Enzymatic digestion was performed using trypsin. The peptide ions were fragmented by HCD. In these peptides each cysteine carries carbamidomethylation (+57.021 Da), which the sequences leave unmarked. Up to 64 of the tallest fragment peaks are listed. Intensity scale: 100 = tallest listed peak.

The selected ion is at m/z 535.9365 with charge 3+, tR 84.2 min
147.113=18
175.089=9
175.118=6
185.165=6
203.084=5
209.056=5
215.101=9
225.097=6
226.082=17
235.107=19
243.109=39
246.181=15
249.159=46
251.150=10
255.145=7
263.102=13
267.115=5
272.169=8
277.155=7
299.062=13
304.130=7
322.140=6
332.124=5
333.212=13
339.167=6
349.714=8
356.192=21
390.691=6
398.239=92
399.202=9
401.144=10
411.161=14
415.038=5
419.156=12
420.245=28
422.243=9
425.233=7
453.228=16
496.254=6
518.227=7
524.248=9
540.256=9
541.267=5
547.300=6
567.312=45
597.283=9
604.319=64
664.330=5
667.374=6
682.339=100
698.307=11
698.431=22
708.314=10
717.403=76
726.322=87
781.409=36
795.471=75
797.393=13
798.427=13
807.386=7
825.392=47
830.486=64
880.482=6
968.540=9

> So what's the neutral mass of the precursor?
M = (m/z − 1.00728) × 3 = 1604.788 Da.

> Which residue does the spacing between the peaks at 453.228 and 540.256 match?
The residue matching the gap of 87.028 is serine (S), residue mass 87.032.

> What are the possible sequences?
AMLHSGEVVDFSSVK 99%

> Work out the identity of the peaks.
147.113 [y1]; 175.089 [a2]; 203.084 [b2]; 246.181 [y2]; 304.130 [internal FSS-H2O]; 322.140 [internal FSS]; 333.212 [y3]; 411.161 [internal HSGE]; 420.245 [y4]; 425.233 [a4]; 453.228 [b4]; 496.254 [y9-H2O^2]; 540.256 [b5]; 567.312 [y5]; 597.283 [b6]; 664.330 [y6-H2O]; 682.339 [y6]; 708.314 [b7-H2O]; 726.322 [b7]; 781.409 [y7]; 797.393 [a8]; 807.386 [b8-H2O]; 825.392 [b8]; 880.482 [y8]
Likely co-fragmented peptide: NQLIGQFPR [z=2] - 175.118 [y1]; 243.109 [b2]; 272.169 [y2]; 356.192 [b3]; 547.300 [y4]; 604.319 [y5]; 717.403 [y6]; 830.486 [y7]